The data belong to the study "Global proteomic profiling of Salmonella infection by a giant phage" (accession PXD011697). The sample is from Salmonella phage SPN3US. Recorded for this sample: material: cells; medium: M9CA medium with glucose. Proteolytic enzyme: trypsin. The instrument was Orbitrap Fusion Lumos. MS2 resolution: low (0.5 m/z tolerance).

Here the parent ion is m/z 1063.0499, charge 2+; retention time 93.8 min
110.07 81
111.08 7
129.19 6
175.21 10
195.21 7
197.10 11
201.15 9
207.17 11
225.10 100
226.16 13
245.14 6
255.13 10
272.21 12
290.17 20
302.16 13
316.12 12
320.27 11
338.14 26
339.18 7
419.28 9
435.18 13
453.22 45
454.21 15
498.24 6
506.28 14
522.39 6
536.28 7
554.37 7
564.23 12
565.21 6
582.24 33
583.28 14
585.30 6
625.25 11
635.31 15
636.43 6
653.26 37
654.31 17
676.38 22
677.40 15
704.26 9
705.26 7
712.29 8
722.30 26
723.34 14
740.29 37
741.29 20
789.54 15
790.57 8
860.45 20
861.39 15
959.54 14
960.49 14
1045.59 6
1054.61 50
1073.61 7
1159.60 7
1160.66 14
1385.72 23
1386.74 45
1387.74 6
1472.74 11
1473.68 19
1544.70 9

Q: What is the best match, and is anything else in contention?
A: HSIDEASPESLVALGLSFPR
Estimated probability: 0.99

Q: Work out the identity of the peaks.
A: 175.21 is y1, 272.21 is y2, 419.28 is y3, 506.28 is y4, 676.38 is y6, 789.54 is y7, 860.45 is y8, 959.54 is y9, 1159.60 is y11, 1385.72 is y13, 1472.74 is y14, 225.10 is b2, 338.14 is b3, 453.22 is b4, 582.24 is b5, 653.26 is b6, 740.29 is b7, 255.13 is y2-NH3, 207.17 is b2-H2O, 320.27 is b3-H2O, 435.18 is b4-H2O, 564.23 is b5-H2O, 635.31 is b6-H2O, 722.30 is b7-H2O, 197.10 is a2, 554.37 is a5, 625.25 is a6, 712.29 is a7, 454.21 is b4 13C, 583.28 is b5 13C, 636.43 is b6-H2O 13C, 654.31 is b6 13C, 723.34 is b7-H2O 13C, 741.29 is b7 13C, 790.57 is y7 13C

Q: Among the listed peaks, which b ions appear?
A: b2, b3, b4, b5, b6 and b7.

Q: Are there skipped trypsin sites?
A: No missed cleavages.

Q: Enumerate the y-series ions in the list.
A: y1, y2, y3, y4, y6, y7, y8, y9, y11, y13 and y14.

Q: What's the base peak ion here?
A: At m/z 225.10 the ion is b2, which denotes the first 2 residues (HS), charge 1+.